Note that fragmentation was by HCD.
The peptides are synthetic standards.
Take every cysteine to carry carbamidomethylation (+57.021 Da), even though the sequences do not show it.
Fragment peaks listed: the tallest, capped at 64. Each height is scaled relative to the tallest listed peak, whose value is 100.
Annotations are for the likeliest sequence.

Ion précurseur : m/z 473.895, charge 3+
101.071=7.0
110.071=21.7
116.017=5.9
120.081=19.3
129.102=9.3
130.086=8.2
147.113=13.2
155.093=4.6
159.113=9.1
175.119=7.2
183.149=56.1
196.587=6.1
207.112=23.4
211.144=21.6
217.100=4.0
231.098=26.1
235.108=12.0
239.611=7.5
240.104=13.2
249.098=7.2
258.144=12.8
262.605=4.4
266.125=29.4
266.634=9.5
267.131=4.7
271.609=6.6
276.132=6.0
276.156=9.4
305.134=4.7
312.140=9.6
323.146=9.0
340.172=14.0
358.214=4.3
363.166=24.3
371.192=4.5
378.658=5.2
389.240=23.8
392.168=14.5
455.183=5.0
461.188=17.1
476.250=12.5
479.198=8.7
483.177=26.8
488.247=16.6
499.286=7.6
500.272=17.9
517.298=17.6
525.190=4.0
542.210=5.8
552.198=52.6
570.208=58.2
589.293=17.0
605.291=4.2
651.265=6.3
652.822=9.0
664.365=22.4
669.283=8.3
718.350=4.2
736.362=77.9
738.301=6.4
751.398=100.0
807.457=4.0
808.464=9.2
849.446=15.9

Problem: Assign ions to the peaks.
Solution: 147.11 y1 | 276.16 y2 | 389.24 y3 | 517.30 y4 | 664.37 y5 | 751.40 y6 | 266.13 b2 | 323.15 b3 | 483.18 b4 | 570.21 b5 | 669.28 b6 | 378.66 b7²⁺ | 129.10 y1-H2O | 130.09 y1-NH3 | 258.14 y2-H2O | 499.29 y4-H2O | 500.27 y4-NH3 | 249.10 b2-NH3 | 305.13 b3-H2O | 552.20 b5-H2O | 651.27 b6-H2O | 738.30 b7-H2O | 455.18 a4 | 542.21 a5 | 207.11 internal-SF-CO | 235.11 internal-SF | 276.13 internal-FQ | 363.17 internal-SFQ | 371.19 internal-QLE | 476.25 internal-SFQL | 101.07 Q immonium | 110.07 H immonium | 120.08 F immonium

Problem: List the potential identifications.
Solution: {"HQGCSVSFQLEK": 0.99}

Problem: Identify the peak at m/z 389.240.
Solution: Ion y3 is the peak at m/z 389.240: the last 3 residues (LEK), charge 1+.

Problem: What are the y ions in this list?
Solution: y1, y2, y3, y4, y5 and y6.